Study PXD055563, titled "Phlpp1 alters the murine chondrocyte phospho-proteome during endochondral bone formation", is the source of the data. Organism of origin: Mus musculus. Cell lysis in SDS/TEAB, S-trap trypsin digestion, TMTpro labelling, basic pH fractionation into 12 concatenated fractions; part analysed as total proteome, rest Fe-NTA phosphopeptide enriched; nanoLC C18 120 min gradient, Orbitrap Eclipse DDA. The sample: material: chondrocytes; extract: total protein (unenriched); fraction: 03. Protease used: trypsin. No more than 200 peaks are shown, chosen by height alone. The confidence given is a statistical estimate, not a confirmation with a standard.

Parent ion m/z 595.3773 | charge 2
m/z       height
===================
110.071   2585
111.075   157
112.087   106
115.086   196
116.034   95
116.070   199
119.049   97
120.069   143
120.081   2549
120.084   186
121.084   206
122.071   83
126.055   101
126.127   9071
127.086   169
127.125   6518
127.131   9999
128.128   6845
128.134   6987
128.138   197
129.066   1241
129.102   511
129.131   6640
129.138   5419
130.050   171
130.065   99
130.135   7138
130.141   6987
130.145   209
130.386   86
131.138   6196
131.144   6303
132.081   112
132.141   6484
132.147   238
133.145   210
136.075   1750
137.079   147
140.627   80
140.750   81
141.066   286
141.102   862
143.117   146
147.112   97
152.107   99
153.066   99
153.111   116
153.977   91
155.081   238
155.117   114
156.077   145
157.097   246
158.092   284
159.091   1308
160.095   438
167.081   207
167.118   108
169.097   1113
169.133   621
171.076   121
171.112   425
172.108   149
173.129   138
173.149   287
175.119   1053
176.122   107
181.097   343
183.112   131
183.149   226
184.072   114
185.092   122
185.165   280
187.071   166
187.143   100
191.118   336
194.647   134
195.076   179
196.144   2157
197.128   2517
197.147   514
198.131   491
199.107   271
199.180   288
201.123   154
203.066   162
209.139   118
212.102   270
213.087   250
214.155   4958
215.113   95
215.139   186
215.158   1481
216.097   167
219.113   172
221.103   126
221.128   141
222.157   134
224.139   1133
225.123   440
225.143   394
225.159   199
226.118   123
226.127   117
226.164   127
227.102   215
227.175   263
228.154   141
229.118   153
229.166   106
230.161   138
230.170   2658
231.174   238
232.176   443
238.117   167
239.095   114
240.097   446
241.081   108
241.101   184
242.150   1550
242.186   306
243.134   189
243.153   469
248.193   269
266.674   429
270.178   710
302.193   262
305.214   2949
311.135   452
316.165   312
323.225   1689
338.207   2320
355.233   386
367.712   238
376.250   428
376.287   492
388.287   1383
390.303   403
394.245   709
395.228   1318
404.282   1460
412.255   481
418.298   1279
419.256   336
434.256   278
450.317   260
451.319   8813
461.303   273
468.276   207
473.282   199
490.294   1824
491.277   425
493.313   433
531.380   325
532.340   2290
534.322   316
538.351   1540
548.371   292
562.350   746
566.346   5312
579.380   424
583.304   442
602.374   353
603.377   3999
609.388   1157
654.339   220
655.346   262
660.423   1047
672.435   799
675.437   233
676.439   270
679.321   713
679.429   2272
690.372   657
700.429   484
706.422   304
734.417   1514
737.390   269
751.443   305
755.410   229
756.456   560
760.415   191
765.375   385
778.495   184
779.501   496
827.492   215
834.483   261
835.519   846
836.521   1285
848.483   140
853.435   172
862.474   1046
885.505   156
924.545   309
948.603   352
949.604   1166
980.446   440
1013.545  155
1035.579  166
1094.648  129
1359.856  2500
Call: QILGVIDK(+304.21) (secure)
Modified residues: a TMTpro tag on K8
Theoretical neutral mass: 1188.7403 Da
Share of listed intensity explained: 61%
Bond coverage: 6 of 7
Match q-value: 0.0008
Residues the ladder does not order: Q1-I2
Peak identities:
126.13  reporter
127.13  reporter
127.13  reporter
128.13  reporter
128.13  reporter
128.14  reporter
129.13  reporter
129.14  reporter
130.14  reporter
130.14  reporter
130.15  reporter
131.14  reporter
131.14  reporter
132.14  reporter
132.15  reporter
133.15  reporter
214.16  a(2)
215.16  a(2) isotope
224.14  b(2)-H2O
225.12  b(2)-NH3
225.14  b(2)-H2O isotope
242.15  b(2)
243.15  b(2) isotope
270.18  int(LGV)
305.21  cleaved tag
338.21  b(3)-NH3
355.23  b(3)
394.25  b(4)-H2O
395.23  b(4)-NH3
412.26  b(4)
451.32  y(1)
493.31  b(5)-H2O
566.35  y(2)
679.43  y(3)
778.50  y(4)
835.52  y(5)
948.60  y(6)